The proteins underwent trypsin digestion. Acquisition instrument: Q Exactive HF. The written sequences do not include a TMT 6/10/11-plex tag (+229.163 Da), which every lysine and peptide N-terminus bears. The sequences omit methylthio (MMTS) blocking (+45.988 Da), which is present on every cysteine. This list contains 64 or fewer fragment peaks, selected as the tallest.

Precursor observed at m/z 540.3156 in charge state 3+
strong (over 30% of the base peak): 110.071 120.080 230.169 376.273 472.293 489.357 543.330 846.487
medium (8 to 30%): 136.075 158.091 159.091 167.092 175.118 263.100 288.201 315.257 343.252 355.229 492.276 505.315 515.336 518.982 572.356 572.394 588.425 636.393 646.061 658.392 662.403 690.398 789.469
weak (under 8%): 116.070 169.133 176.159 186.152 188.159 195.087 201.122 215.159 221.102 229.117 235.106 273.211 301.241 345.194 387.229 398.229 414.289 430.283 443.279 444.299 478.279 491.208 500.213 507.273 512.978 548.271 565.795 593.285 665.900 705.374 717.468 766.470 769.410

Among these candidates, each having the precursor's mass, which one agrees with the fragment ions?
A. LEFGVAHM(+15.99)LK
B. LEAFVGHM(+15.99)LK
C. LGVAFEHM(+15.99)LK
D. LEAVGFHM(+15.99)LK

B (LEAFVGHM(+15.99)LK). Ion matches (b and y): 9 for A, 12 for B, 8 for C and 10 for D.

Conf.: near certain, 99%
Peak annotations: [(376.273, "y1"), (489.357, "y2"), (636.393, "y3"), (387.229, "y4 2+"), (343.252, "b1"), (472.293, "b2"), (543.330, "b3"), (690.398, "b4"), (789.469, "b5"), (846.487, "b6"), (492.276, "b7 2+"), (565.795, "b8 2+"), (572.394, "y3-CH4SO"), (355.229, "y4-CH4SO 2+"), (766.470, "y5-CH4SO"), (315.257, "a1"), (444.299, "a2"), (515.336, "a3"), (662.403, "a4"), (518.982, "prec-CH4SO 3+"), (167.092, "GH-CO internal"), (195.087, "GH internal"), (110.071, "Imm-H"), (120.080, "Imm-F"), (230.169, "whole tag")]